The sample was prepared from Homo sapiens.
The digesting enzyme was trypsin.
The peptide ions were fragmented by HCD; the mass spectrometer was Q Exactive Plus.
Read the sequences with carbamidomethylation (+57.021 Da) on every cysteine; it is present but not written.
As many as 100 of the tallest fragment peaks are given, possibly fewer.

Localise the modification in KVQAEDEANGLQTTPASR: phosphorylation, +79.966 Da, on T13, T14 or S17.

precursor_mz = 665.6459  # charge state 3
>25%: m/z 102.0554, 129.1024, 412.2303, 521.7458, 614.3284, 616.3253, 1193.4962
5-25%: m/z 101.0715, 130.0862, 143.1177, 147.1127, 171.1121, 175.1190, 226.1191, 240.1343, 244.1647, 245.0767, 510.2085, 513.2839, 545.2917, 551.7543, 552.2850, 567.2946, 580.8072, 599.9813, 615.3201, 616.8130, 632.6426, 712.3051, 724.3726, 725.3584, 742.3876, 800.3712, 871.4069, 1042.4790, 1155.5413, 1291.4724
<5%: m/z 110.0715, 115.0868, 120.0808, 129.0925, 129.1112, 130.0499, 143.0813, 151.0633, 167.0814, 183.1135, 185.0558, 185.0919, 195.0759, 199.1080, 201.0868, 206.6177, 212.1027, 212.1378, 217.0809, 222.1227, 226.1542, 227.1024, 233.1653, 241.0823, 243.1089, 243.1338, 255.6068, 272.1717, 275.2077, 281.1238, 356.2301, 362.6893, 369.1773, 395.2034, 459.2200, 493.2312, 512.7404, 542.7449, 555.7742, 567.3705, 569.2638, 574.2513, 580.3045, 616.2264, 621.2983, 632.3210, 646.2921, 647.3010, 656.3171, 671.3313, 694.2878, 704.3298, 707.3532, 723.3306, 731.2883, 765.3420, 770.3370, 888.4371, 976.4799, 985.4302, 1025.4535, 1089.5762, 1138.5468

Ion evidence (y4++ at 255.6068 and y4 at 510.2085) fits S17, not T14. The assignment to S17 agrees with y4++ at 255.6068 and y4 at 510.2085, while the assignment to T13 does not. The modification is assigned to S17: KVQAEDEANGLQTTPAS[Phospho]R.

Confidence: confident
Explained peaks:
  101.07 Imm-Q
  102.06 Imm-E
  175.12 y1
  206.62 y4-H3PO4++
  243.11 internal ANG
  255.61 y4++
  356.23 b3
  412.23 y4-H3PO4
  493.23 b9++
  510.21 y4
  512.74 b10-H2O++
  513.28 y5-H3PO4
  521.75 b10++
  614.33 y6-H3PO4
  671.33 b6
  694.29 y6-H2O
  712.31 y6
  742.39 y7-H3PO4
  800.37 b7
  871.41 b8
  1025.45 b10-NH3
  1042.48 b10
  1138.55 b11-NH3
  1155.54 b11